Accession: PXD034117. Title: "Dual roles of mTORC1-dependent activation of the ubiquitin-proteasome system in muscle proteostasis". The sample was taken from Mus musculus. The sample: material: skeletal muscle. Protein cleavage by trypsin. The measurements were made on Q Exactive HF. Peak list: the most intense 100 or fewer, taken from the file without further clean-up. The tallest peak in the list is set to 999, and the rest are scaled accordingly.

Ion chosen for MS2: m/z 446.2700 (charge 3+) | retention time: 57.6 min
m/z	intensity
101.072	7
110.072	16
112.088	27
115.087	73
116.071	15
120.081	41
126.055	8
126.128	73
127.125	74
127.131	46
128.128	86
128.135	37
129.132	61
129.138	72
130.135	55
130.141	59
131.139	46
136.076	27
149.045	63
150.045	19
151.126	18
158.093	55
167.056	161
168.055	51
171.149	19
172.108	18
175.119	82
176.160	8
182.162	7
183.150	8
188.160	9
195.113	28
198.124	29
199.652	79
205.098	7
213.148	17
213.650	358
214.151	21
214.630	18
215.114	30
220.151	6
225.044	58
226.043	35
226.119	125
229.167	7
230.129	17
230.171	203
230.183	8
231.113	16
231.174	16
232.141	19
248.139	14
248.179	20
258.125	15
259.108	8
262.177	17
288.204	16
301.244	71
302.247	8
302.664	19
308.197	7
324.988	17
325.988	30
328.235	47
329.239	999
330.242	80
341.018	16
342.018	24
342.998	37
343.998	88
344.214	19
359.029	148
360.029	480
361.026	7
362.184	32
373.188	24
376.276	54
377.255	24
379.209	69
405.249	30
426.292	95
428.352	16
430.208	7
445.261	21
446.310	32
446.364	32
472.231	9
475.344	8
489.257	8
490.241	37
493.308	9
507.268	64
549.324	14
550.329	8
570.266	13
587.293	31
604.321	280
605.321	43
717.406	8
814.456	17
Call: [TMT6plex]-VPPPLPQFGR
Chance of being right: 99%
Modified residues: a TMT 6/10/11-plex tag on the N-terminus | Monoisotopic mass: 1335.7866 Da | From protein: Creatine kinase S-type, mitochondrial (Ckmt2, Q6P8J7) | Organism: Mus musculus
Peak identities:
- b1, 329.239
- y5, 604.321
- intact tag, 230.171
- internal-PQ, 226.119
- b2, 426.292
- reporter, 128.128
- y1, 175.119
- b1 13C, 330.242
- reporter, 127.125
- reporter, 126.128
- reporter, 129.138
- a1, 301.244
- y3, 379.209
- y4, 507.268
- reporter, 129.132
- reporter, 130.141
- y1-NH3, 158.093
- reporter, 130.135
- reporter, 127.131
- reporter, 131.139
- y5 13C, 605.321
- immonium F, 120.081
- reporter, 128.135
- y4-NH3, 490.241
- y3-NH3, 362.184
- y5-NH3, 587.293
- internal-PPPL, 405.249
- y2-NH3, 215.114
- internal-PQ-CO, 198.124
- internal-PP, 195.113
- immonium R-NH3, 112.088
- internal-PQF, 373.188
- y2, 232.141
- y5++, 302.664
- y7, 814.456
- intact tag 13C, 231.174
- y4-H2O, 489.257
- a1 13C, 302.247
- y6, 717.406
- immonium Q, 101.072
- internal-PQFG, 430.208
- internal-PPL, 308.197
- internal-FG, 205.098